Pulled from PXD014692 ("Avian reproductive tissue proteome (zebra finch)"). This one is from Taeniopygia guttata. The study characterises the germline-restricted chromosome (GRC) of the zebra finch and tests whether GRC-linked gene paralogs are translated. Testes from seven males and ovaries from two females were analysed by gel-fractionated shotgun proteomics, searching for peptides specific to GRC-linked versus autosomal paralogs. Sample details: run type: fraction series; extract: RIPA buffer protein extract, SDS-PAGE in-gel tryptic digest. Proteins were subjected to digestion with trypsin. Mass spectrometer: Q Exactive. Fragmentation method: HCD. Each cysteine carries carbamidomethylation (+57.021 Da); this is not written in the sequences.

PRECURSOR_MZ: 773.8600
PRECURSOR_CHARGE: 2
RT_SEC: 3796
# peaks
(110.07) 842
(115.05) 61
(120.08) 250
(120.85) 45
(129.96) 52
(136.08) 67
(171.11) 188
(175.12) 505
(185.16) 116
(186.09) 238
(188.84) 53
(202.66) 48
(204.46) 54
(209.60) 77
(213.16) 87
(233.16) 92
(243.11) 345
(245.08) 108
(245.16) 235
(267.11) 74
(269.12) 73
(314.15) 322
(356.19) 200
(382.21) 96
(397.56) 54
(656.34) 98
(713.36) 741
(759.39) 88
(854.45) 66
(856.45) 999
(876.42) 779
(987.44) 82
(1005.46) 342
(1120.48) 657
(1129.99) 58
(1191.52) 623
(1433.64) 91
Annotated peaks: 115.05 (internal GG) | 136.08 (Y immonium) | 171.11 (b2) | 175.12 (y1) | 186.09 (internal GQ) | 243.11 (internal GGQ) | 245.08 (internal DE) | 314.15 (internal GGQA) | 356.19 (b4) | 656.34 (y6) | 713.36 (y7) | 876.42 (y8) | 987.44 (y9-H2O) | 1005.46 (y9) | 1120.48 (y10) | 1191.52 (y11)
Proposed peptides:
* IGGQADEYGAD[-18.0106]ALER | more likely than not, 65%
* IGGQADEYGADALE[-18.0106]R | less likely, 20%
Observed mass: 1545.705 Da